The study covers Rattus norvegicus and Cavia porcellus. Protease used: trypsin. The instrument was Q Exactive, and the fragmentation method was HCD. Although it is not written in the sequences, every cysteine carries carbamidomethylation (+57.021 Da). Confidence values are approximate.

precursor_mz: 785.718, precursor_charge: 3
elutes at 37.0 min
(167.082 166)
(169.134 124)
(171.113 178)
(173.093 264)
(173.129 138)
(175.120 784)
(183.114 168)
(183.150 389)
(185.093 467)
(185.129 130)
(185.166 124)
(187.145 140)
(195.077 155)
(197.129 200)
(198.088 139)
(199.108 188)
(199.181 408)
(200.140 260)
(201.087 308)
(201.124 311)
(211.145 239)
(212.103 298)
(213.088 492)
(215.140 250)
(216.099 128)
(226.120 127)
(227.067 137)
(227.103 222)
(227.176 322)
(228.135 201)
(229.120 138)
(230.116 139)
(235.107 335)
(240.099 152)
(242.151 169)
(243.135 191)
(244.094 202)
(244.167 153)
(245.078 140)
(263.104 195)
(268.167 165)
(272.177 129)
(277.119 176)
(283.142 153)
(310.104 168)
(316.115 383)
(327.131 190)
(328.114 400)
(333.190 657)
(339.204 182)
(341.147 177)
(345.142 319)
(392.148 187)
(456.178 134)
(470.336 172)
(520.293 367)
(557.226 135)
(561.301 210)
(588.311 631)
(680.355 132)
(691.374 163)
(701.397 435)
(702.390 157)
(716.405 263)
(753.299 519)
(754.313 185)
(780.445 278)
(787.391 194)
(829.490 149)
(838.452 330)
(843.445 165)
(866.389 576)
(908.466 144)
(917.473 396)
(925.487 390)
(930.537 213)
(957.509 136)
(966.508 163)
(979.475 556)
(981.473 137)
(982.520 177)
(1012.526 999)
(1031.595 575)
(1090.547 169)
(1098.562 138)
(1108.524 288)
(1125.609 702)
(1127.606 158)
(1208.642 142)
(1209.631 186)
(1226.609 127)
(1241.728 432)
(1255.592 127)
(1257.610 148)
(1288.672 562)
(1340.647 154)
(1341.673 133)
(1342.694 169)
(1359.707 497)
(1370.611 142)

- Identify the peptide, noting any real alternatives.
  DPDQTDGPGLAYLSSHIANVER (prob. 99%)

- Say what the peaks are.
  175.12 is y1, 185.09 is a2, 195.08 is b2-H2O, 212.10 is int. GPG, 213.09 is b2, 242.15 is int. GLA, 268.17 is int. PGL, 310.10 is b3-H2O, 327.13 is int. DGPG, 328.11 is b3, 339.20 is int. PGLA, 341.15 is int. PDQ, 345.14 is int. DQT, 456.18 is b4, 557.23 is b5, 588.31 is y5, 680.36 is y12²⁺, 701.40 is y6, 838.45 is y7, 908.47 is y8-NH3, 925.49 is y8, 1012.53 is y9, 1125.61 is y10, 1288.67 is y11, 1342.69 is y12-NH3, 1359.71 is y12
Likely also present: ILRDPANWLEINPESGAITSR (3+, m/z 784.76): 227.18 is b2, 691.37 is y7, 780.45 is b7, 917.47 is y9, 1208.64 is b10